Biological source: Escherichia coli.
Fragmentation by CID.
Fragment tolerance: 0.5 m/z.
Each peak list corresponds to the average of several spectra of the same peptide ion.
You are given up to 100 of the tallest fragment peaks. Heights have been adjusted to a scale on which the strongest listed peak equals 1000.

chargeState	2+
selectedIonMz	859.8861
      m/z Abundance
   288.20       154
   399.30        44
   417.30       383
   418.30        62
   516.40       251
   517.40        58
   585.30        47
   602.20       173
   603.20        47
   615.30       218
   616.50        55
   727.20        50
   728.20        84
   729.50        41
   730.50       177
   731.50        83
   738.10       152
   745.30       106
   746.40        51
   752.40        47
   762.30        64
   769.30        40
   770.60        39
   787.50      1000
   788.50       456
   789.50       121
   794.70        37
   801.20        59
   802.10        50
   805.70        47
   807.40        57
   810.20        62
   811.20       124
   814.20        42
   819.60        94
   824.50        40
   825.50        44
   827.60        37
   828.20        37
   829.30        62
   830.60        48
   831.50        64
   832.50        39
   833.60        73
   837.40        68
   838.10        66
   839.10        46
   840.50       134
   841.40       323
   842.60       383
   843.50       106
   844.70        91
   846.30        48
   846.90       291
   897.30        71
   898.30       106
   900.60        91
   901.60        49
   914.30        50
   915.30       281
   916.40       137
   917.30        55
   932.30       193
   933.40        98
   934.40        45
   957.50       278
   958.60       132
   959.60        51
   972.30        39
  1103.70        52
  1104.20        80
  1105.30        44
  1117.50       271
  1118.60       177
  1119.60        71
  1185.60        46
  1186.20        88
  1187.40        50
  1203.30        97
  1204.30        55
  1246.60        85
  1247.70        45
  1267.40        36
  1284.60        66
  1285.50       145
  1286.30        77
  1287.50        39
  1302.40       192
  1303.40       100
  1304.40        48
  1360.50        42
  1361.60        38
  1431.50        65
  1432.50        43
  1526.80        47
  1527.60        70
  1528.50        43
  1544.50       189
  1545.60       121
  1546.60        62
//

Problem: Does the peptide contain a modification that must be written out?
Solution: Yes, modified as follows: carbamidomethylation on C6.

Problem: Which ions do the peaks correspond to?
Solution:
* 288.20 = y2 +IR
* 417.30 = y3 +E
* 516.40 = y4 +V
* 615.30 = y5 +V
* 730.50 = y6 +D
* 787.50 = y7 +G
* 900.60 = y8 +I
* 957.50 = y9 +G
* 1117.50 = y10 +C(cam)
* 1246.60 = y11 +E
* 1360.50 = y12 +N
* 738.10 = y13^2+ +N
* 602.20 = b5
* 762.30 = b6 +C(cam)
* 932.30 = b8 +GI
* 1104.20 = b10 +GD
* 1203.30 = b11 +V
* 1302.40 = b12 +V
* 1431.50 = b13 +E
* 1544.50 = b14 +I
* 399.30 = y3-H2O
* 585.30 = b5-NH3
* 745.30 = b6-NH3
* 801.20 = b7-H2O
* 914.30 = b8-H2O
* 915.30 = b8-NH3
* 972.30 = b9-NH3
* 1284.60 = b12-H2O
* 1285.50 = b12-NH3
* 1527.60 = b14-NH3
* 418.30 = y3 iso1
* 517.40 = y4 iso1
* 603.20 = b5 iso1
* 731.50 = y6 iso1
* 746.40 = b6-NH3 iso1
* 788.50 = y7 iso1
* 901.60 = y8 iso1
* 916.40 = b8-NH3 iso1
* 933.40 = b8 iso1
* 958.60 = y9 iso1
* 1105.30 = b10 iso1
* 1118.60 = y10 iso1
* 1204.30 = b11 iso1
* 1247.70 = y11 iso1
* 1286.30 = b12-NH3 iso1
* 1303.40 = b12 iso1
* 1361.60 = y12 iso1
* 1432.50 = b13 iso1
* 1528.50 = b14-NH3 iso1
* 1545.60 = b14 iso1

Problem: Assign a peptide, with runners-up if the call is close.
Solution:
1) DENNEC(cam)GIGDVVEIR (confidence 0.99)